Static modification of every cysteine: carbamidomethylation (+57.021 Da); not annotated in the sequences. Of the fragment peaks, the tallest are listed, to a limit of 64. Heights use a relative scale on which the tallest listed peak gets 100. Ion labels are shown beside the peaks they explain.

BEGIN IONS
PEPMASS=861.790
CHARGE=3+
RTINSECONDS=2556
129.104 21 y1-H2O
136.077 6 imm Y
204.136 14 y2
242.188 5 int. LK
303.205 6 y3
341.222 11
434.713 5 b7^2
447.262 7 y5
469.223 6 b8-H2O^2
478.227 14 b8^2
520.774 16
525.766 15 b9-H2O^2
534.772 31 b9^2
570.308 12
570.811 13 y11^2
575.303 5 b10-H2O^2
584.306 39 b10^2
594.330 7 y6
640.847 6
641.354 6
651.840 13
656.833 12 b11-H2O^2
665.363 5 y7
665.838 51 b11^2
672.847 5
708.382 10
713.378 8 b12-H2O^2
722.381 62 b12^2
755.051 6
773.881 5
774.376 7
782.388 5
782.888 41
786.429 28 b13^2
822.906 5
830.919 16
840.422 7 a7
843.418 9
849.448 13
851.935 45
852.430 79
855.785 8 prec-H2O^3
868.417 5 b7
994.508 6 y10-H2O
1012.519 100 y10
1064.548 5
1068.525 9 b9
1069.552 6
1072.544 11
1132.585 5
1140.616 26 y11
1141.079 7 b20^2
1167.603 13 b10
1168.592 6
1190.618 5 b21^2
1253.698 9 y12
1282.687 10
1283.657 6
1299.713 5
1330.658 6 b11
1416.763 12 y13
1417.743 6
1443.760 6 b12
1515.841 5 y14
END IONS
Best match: RMEKGEHSIVYLKPSYAFGSVGK (0.99)
Mods: none | Chemical formula: C117H183N31O33S | Monoisotopic mass: 2582.3315 Da | Share of listed intensity explained: 61% | Bonds covered: 12 of 22 | Species: Homo sapiens | Observed mass: 2582.348 Da

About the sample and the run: Species of origin: Homo sapiens. Fragmentation used: HCD.